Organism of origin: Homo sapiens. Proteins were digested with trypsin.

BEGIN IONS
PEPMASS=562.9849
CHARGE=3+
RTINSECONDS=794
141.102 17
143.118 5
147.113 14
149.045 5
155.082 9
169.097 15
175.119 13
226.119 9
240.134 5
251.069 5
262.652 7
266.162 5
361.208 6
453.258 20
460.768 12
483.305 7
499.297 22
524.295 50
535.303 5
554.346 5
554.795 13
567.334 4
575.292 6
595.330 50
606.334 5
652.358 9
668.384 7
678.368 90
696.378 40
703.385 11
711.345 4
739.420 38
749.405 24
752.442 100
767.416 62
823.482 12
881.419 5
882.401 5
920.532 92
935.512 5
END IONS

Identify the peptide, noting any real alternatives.
RGAPAAATAPAPTAHKAK (secure)

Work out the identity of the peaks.
752.442: y7; 920.532: y9; 678.368: b8-H2O; 767.416: b9; 524.295: b6; 595.330: b7; 696.378: b8; 739.420: a9; 749.405: b9-H2O; 453.258: b5; 141.102: internal AP-CO; 169.097: internal AP; 147.113: y1; 823.482: y8; 460.768: y9^2+; 226.119: internal GAP; 262.652: b6^2+; 668.384: a8; 483.305: y4; 575.292: internal PAPTAH; 554.346: y5; 935.512: b11; 535.303: internal PTAHK; 240.134: internal APA; 266.162: internal HK; 606.334: internal PTAHKA; 567.334: a7

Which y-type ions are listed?
y1, y4, y5, y7, y8 and y9.

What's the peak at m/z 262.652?
The identity of the m/z 262.652 peak is b6^2+: the first 6 residues (RGAPAA), charge 2+.

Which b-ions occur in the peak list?
b5, b6, b7, b8, b9 and b11.